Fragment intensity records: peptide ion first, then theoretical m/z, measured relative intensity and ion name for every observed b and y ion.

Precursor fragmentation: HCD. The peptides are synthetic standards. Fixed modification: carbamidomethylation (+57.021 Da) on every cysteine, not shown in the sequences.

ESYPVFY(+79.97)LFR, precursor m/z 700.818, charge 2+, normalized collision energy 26
x=175.119 y=5 y1
x=217.082 y=7 b2
x=322.187 y=4 y2
x=380.145 y=5 b3
x=477.198 y=1 b4
x=511.249 y=100 y7 2+
x=592.781 y=30 y8 2+
x=678.301 y=11 y4
x=825.370 y=38 y5
x=924.438 y=15 y6
x=1021.491 y=77 y7
x=1184.554 y=2 y8

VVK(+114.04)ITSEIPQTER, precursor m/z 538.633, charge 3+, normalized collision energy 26
x=175.119 y=2 y1
x=199.144 y=5 b2
x=315.664 y=65 y5 2+
x=372.206 y=3 y6 2+
x=405.209 y=5 y3
x=436.248 y=3 b7 2+
x=441.282 y=2 b3
x=533.268 y=8 y4
x=554.366 y=2 b4
x=630.321 y=100 y5
x=708.378 y=2 y11 2+
x=742.446 y=2 b6
x=743.405 y=4 y6
x=871.488 y=23 b7
x=984.572 y=5 b8
x=1060.527 y=1 y9

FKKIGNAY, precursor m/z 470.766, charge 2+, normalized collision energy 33
x=182.081 y=100 y1
x=253.118 y=33 y2
x=276.171 y=21 b2
x=380.229 y=12 b7 2+
x=397.232 y=15 y7 2+
x=404.266 y=5 b3
x=517.350 y=10 b4
x=537.267 y=5 y5
x=574.371 y=5 b5
x=665.362 y=93 y6
x=688.414 y=8 b6
x=759.451 y=18 b7
x=793.457 y=38 y7

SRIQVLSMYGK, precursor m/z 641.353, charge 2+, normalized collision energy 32
x=147.113 y=33 y1
x=204.134 y=100 y2
x=244.140 y=6 b2
x=292.679 y=1 b5 2+
x=357.224 y=3 b3
x=367.198 y=59 y3
x=392.737 y=10 b7 2+
x=458.258 y=1 b8 2+
x=485.283 y=9 b4
x=498.238 y=13 y4
x=584.352 y=17 b5
x=585.270 y=22 y5
x=697.436 y=26 b6
x=784.468 y=42 b7
x=797.423 y=6 y7
x=915.508 y=75 b8
x=925.481 y=4 y8
x=1038.565 y=6 y9
x=1078.571 y=44 b9
x=1135.593 y=27 b10

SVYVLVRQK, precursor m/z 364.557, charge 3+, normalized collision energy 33
x=147.113 y=6 y1
x=187.108 y=9 b2
x=275.171 y=2 y2
x=322.216 y=9 y5 2+
x=371.750 y=6 y6 2+
x=431.272 y=12 y3
x=453.282 y=3 y7 2+
x=530.341 y=33 y4
x=643.425 y=100 y5
x=742.493 y=26 y6
x=905.557 y=1 y7

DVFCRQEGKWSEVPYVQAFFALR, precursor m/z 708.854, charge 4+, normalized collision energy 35
x=175.119 y=26 y1
x=215.103 y=13 b2
x=253.658 y=2 y4 2+
x=288.203 y=11 y2
x=327.192 y=7 y5 2+
x=359.240 y=34 y3
x=362.171 y=4 b3
x=426.740 y=3 y7 2+
x=476.274 y=2 y8 2+
x=506.309 y=62 y4
x=508.230 y=2 b12 3+
x=541.252 y=2 b13 3+
x=573.603 y=2 b14 3+
x=606.332 y=8 y10 2+
x=653.377 y=90 y5
x=653.803 y=5 b10 2+
x=678.303 y=6 b5
x=697.320 y=4 b11 2+
x=724.414 y=100 y6
x=727.346 y=3 b18 3+
x=761.841 y=29 b12 2+
x=806.361 y=7 b6
x=811.375 y=69 b13 2+
x=852.473 y=78 y7
x=859.901 y=5 b14 2+
x=935.404 y=18 b7
x=941.433 y=45 b15 2+
x=951.541 y=16 y8
x=990.967 y=11 b16 2+
x=992.425 y=8 b8
x=1054.997 y=2 b17 2+
x=1090.515 y=2 b18 2+
x=1114.604 y=4 y9
x=1120.520 y=4 b9
x=1211.657 y=2 y10